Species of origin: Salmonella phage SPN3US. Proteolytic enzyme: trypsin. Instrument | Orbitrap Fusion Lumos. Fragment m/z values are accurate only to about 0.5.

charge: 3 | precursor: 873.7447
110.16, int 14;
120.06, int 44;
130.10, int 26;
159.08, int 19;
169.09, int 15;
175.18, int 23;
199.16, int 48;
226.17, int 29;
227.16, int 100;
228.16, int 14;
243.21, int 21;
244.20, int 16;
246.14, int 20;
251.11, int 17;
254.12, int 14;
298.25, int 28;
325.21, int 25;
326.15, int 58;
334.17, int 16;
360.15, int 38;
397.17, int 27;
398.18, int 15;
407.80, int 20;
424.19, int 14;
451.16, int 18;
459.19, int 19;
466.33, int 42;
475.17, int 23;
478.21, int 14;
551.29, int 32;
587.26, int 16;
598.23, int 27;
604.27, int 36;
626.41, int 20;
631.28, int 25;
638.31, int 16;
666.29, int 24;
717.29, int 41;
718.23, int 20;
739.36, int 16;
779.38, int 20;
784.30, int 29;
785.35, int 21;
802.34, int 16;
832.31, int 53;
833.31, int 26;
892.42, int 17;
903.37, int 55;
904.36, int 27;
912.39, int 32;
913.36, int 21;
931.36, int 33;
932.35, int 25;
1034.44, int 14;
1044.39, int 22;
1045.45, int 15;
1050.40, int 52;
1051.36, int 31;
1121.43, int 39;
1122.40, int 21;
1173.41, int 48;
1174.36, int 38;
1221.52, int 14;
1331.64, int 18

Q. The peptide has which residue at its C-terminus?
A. Arginine, i.e. R.

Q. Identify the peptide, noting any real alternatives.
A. HLAEFWM[Oxidation]LEPEVAFADLEDNAR (confidence 99%)

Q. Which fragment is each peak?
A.
m/z 175.18: y1 +R
m/z 246.14: y2 +A
m/z 360.15: y3 +N
m/z 475.17: y4 +D
m/z 604.27: y5 +E
m/z 717.29: y6 +L
m/z 832.31: y7 +D
m/z 903.37: y8 +A
m/z 1050.40: y9 +F
m/z 1121.43: y10 +A
m/z 251.11: b2 +HL
m/z 451.16: b4 +AE
m/z 226.17: b4(2+)
m/z 598.23: b5 +F
m/z 784.30: b6 +W
m/z 931.36: b7 +M[Oxidation]
m/z 466.33: b7(2+)
m/z 1044.39: b8 +L
m/z 1173.41: b9 +E
m/z 666.29: y12-H2O(2+)
m/z 779.38: y14-H2O(2+)
m/z 587.26: b9(2+) or y5-NH3
m/z 120.06: imm. F
m/z 159.08: imm. W
m/z 718.23: y6 iso1
m/z 833.31: y7 iso1
m/z 904.36: y8 iso1
m/z 932.35: b7 iso1
m/z 1045.45: b8 iso1
m/z 1051.36: y9 iso1
m/z 1122.40: y10 iso1
m/z 1174.36: b9 iso1

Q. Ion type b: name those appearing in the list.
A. b2, b4, b5, b6, b7, b8 and b9.

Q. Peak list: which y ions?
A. y1, y2, y3, y4, y5, y6, y7, y8, y9 and y10.

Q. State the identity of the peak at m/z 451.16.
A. Peak m/z 451.16 -> b4: the first 4 residues (HLAE), charge 1+.

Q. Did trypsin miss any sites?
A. No site was missed.